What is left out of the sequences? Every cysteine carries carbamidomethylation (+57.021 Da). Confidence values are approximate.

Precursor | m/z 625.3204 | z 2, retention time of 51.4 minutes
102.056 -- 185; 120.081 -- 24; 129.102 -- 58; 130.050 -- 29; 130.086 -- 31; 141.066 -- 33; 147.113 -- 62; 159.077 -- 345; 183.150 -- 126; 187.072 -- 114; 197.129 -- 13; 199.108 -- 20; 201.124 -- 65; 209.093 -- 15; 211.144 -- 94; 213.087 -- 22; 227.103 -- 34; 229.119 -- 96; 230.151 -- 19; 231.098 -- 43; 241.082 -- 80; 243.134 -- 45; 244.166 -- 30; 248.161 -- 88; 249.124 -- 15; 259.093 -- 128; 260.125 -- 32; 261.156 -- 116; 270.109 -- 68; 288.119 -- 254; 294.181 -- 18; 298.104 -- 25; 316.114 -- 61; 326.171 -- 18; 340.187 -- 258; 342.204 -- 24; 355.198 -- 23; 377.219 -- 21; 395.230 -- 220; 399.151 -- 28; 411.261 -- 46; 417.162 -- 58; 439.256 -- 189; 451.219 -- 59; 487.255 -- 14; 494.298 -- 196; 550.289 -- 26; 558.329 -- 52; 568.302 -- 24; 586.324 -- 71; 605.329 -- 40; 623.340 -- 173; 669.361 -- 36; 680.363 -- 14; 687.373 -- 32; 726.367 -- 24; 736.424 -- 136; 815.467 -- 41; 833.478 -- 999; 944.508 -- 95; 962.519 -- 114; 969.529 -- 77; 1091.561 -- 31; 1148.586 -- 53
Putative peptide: TGEEPLEVFTK [99%]
Mods: none
Calculated monoisotopic mass: 1248.6238 Da
Mass error: +2.0 ppm
Share of listed intensity explained: 88%
Backbone bonds with an ion: 10 of 10
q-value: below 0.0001
Order not fixed by the main ion series: none
What each peak is: 147.113 is y1; 248.161 is y2; 395.230 is y3; 494.298 is y4; 623.340 is y5; 736.424 is y6; 833.478 is y7; 962.519 is y8; 1091.561 is y9; 1148.586 is y10; 159.077 is b2; 288.119 is b3; 417.162 is b4; 129.102 is y1-18; 130.086 is y1-17; 230.151 is y2-18; 377.219 is y3-18; 605.329 is y5-18; 815.467 is y7-18; 944.508 is y8-18; 141.066 is b2-18; 270.109 is b3-18; 399.151 is b4-18; 260.125 is a3; 183.150 is internal PL-28; 187.072 is internal GE; 199.108 is internal EP-28; 201.124 is internal EV-28; 209.093 is internal EP-18; 211.144 is internal PL; 227.103 is internal EP; 229.119 is internal EV; 231.098 is internal EE-28; 241.082 is internal EE-18; 243.134 is internal LE; 249.124 is internal FT; 259.093 is internal EE; 298.104 is internal GEE-18; 316.114 is internal GEE; 340.187 is internal EPL; 342.204 is internal LEV; 439.256 is internal PLEV; 586.324 is internal PLEVF; 687.373 is internal PLEVFT; 102.056 is imm E; 120.081 is imm F

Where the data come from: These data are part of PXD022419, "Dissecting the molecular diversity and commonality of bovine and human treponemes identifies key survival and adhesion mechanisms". Conditions of this sample: organism: Treponema phagedenis; material: cell pellet. The enzyme used for digestion was trypsin. For these measurements the instrument was Q Exactive.